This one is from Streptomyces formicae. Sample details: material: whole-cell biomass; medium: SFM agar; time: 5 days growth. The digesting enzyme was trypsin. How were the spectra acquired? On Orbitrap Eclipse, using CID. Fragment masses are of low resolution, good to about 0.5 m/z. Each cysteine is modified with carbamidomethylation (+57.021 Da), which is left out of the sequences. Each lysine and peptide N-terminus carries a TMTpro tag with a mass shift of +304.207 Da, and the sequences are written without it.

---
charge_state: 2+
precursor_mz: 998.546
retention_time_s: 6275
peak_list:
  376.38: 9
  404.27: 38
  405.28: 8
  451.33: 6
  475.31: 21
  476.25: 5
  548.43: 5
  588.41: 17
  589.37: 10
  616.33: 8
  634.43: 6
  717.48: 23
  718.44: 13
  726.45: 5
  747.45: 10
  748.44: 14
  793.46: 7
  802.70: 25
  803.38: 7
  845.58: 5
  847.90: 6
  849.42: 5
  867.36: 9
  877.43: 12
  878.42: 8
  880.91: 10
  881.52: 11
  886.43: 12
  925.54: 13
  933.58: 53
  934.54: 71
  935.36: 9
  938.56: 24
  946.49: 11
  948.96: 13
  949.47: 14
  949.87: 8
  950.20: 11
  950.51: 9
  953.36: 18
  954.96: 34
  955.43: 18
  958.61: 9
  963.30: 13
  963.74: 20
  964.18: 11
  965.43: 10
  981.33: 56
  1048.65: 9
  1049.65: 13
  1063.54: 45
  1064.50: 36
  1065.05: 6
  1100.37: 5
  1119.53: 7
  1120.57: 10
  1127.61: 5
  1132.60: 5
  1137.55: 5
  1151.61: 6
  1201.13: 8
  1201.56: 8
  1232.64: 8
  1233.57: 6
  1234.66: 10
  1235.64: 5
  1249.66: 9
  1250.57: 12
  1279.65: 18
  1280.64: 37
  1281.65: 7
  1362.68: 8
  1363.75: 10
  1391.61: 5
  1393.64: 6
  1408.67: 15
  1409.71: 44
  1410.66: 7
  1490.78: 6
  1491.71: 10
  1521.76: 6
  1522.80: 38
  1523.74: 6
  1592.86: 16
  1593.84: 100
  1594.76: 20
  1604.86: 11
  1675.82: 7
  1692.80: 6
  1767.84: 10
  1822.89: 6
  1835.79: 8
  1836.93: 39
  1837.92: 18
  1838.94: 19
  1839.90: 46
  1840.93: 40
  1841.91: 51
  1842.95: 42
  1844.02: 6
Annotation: a1 at 376.38; b1 at 404.27; b1 isotope at 405.28; b2 at 475.31; b2 isotope at 476.25; b3 at 588.41; y5-H2O at 616.33; y5 at 634.43; b4 at 717.48; b4 isotope at 718.44; y6 at 747.45; a5 at 849.42; b5 at 877.43; b5 isotope at 878.42; y8 at 933.58; y9 at 1048.65; b7 at 1063.54; b7 isotope at 1064.50; y10 at 1119.53; b8-H2O at 1132.60; b9-NH3 at 1232.64; b9-NH3 isotope at 1233.57; b9 at 1249.66; y11 at 1279.65; b10 at 1362.68; y12-NH3 at 1391.61; y12 at 1408.67; b11 at 1490.78; y13 at 1521.76; y14 at 1592.86
Leading candidate: VALECADSVLQLAFR
Probability: 99%
Chemical formula: C82[13C]7H147N21[15N]2O26S
Explained intensity: 27%
Backbone bonds with an ion: 10 of 14
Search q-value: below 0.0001
Source protein: Transcriptional regulator, TetR family (KY5_6052, A0A291QGY1)
Position in protein: 167-181
Precursor neutral mass: 1995.077 Da
Order not fixed by the main ion series: S8-V9, L12-R15